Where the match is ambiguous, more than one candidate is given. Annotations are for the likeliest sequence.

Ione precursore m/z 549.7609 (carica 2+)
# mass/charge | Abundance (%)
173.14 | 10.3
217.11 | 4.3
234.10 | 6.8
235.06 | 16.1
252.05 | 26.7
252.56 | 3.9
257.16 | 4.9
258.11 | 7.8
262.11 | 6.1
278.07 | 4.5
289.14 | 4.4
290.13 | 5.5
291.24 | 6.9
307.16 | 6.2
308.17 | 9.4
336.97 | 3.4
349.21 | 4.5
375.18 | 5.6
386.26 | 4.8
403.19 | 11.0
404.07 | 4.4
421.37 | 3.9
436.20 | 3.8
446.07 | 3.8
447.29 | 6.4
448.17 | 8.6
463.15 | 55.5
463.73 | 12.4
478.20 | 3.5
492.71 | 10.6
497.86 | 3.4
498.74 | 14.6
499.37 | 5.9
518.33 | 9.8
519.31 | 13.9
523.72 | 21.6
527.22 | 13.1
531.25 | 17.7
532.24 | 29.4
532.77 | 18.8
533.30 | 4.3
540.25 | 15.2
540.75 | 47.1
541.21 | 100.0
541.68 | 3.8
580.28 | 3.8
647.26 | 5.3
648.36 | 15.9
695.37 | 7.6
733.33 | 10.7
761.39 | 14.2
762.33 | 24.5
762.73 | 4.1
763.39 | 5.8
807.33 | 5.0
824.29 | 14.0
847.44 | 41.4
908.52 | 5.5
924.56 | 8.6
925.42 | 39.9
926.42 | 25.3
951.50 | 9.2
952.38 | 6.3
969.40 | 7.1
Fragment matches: 733.33 (y6); 847.44 (y7); 492.71 (y8(2+)); 252.05 (b2); 695.37 (b6); 824.29 (b7); 952.38 (b8); 257.16 (y2-18); 234.10 (b2-18); 235.06 (b2-17); 349.21 (b3-17); 436.20 (b4-17); 807.33 (b7-17); 540.75 (precursor-18(2+))
First choice: NHNSLEEQK
Match probability: 0.99
Bond coverage: 6 of 8
Taxon: Prymnesium parvum

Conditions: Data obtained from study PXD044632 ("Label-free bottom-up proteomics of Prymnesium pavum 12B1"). The analysed material came from Prymnesium parvum. Conditions of this sample: strain: 12B1; material: lyophilized cell pellet; extract: tryptic peptides (urea/SDS lysate). For digestion, trypsin was used. Measured on Orbitrap Fusion (CID). Fragment tolerance: 0.5 m/z.